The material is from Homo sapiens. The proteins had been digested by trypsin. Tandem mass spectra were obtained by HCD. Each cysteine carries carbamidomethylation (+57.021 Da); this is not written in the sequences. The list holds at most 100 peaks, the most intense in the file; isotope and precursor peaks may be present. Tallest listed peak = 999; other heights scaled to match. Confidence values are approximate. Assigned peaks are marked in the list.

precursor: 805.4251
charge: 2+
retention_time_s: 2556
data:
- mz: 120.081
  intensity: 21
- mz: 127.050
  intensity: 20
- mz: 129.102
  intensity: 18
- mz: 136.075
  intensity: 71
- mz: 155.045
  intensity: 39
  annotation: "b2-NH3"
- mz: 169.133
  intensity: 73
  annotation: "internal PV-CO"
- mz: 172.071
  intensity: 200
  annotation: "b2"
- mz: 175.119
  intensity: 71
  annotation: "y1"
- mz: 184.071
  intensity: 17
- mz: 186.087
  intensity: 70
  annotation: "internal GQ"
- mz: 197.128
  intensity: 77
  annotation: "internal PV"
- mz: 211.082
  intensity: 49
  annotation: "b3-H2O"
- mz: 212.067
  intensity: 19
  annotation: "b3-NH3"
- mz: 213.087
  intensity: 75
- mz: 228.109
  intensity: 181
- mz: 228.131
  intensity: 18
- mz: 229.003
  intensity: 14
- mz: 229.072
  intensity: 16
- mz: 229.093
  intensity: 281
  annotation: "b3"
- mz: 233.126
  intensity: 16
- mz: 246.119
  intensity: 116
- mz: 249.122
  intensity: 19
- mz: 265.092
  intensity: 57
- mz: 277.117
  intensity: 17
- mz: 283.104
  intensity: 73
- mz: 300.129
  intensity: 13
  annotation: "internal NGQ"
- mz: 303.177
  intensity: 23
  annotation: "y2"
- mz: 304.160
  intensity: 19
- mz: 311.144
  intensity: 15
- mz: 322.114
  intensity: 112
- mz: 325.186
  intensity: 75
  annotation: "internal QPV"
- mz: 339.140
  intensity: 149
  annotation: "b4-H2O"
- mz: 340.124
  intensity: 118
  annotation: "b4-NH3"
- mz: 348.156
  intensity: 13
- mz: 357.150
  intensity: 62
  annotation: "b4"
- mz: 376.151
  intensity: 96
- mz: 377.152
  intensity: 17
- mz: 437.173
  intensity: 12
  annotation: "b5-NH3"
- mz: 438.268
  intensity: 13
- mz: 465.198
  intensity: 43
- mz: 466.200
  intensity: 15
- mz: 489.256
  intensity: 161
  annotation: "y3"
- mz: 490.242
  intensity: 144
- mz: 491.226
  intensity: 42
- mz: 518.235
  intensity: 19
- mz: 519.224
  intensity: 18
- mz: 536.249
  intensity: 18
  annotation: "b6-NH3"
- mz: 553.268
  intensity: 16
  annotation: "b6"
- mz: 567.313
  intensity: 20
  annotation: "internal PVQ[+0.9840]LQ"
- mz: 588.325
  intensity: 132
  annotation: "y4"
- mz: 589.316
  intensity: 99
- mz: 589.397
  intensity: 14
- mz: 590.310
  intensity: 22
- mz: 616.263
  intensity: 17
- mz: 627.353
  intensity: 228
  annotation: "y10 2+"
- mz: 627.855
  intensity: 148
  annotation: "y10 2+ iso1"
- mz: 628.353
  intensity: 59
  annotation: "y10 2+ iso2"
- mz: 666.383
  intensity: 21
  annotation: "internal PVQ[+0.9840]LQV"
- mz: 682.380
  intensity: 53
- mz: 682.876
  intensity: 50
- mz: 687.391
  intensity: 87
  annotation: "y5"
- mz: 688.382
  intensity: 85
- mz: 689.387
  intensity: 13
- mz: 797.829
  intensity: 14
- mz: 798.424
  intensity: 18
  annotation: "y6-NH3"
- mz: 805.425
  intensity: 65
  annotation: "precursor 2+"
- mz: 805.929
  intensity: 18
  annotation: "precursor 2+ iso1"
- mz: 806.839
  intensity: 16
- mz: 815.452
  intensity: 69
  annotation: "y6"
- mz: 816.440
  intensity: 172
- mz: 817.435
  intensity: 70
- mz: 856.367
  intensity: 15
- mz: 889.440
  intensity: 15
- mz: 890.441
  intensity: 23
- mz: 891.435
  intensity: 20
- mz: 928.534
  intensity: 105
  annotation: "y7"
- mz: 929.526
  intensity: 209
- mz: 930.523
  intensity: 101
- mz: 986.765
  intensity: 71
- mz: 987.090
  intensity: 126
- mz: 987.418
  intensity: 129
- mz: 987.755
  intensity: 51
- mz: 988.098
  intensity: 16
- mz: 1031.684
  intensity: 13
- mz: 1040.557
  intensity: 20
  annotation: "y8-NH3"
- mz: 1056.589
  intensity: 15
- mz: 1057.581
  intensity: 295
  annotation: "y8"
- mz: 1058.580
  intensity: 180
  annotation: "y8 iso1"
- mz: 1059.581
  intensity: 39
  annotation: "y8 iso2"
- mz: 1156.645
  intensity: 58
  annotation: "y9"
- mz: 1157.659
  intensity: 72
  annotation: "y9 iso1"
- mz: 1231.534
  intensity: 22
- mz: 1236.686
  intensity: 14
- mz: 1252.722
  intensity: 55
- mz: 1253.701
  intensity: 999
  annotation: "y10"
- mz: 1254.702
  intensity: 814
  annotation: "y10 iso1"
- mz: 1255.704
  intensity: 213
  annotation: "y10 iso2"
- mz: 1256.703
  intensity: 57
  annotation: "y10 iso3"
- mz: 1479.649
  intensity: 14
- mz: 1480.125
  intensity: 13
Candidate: GNGQPVQ[+0.9840]LQVVWQR 50% / GNGQPVQLQ[+0.9840]VVWQR 45%
From protein: Exosome complex component 10 (EXOSC10, Q01780) | Protein positions: 459-472 | Organism: Homo sapiens